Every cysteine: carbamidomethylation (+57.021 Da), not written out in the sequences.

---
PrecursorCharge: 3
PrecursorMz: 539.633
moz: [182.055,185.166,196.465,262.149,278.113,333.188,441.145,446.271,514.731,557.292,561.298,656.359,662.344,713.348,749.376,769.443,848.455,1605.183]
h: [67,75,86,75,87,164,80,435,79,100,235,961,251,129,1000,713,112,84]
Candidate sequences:
#1 KAEIDVLVSTDLASR (prob. 99%)
Mods: none
Calculated monoisotopic mass: 1615.8781 Da
Share of listed intensity explained: 83%
Cleavages seen: 9 of 14
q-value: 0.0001
Observed mass: 1615.877 Da
Residues the ladder does not order: K1-D5, S14-R15
Explained peaks:
ion	m/z
y2 +SR	262.149
y3 +A	333.188
y4 +L	446.271
y5 +D	561.298
y6 +T	662.344
y7 +S	749.376
b5	557.292
b6 +V	656.359
b7 +L	769.443

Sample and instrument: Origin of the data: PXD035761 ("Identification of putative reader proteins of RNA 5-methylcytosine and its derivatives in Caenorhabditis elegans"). The sample analysed here came from Caenorhabditis elegans. The sample: material: whole worm lysate, RNA bait pulldown; time: gravid adult; medium: NGM plates with E. coli HB101. For digestion, trypsin was used. Recorded on Q Exactive. Multiply charged fragments may be listed at their singly charged m/z, since the data were charge-deconvoluted.